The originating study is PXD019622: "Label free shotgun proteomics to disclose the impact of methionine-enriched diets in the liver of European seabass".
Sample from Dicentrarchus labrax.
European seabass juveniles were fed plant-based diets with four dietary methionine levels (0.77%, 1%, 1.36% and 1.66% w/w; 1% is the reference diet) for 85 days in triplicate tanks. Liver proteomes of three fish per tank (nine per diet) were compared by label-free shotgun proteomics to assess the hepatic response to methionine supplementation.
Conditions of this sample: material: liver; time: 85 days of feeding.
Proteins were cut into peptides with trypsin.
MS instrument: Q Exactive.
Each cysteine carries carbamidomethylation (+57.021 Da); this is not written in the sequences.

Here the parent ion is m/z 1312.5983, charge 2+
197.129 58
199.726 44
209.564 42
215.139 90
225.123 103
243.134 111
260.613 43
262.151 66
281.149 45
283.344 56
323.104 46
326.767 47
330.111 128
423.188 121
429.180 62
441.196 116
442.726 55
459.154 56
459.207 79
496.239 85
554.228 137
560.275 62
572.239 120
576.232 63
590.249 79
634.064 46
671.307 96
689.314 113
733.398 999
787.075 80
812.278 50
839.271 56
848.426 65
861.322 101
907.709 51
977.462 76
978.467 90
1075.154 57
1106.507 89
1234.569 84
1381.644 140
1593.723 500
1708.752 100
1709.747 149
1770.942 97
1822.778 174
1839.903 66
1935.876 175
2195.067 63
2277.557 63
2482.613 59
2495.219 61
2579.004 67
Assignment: EIESMVLNDPDFQEEDPNFLSR (near certain)
Modified residues: none | Chemical formula: C113H170N28O42S | Calculated monoisotopic mass: 2623.1748 Da | Matched intensity: 64% | Backbone bonds with an ion: 14 of 21 | Source protein: Acyl-coenzyme A oxidase (acox1, A0A8C4HZJ5) | Species: Dicentrarchus labrax | Neutral mass: 2623.182 Da | Stretches of unproven order: E1-I2, E3-S4, P10-D11, P17-L20, S21-R22
Identified fragments: 262.151 is y2 | 733.398 is y6 | 848.426 is y7 | 977.462 is y8 | 1106.507 is y9 | 1234.569 is y10 | 1381.644 is y11 | 1593.723 is y13 | 1708.752 is y14 | 1822.778 is y15 | 1935.876 is y16 | 243.134 is b2 | 459.207 is b4 | 590.249 is b5 | 689.314 is b6 | 225.123 is b2-H2O | 441.196 is b4-H2O | 572.239 is b5-H2O | 671.307 is b6-H2O | 215.139 is a2 | 978.467 is y8 isotope | 1709.747 is y14 isotope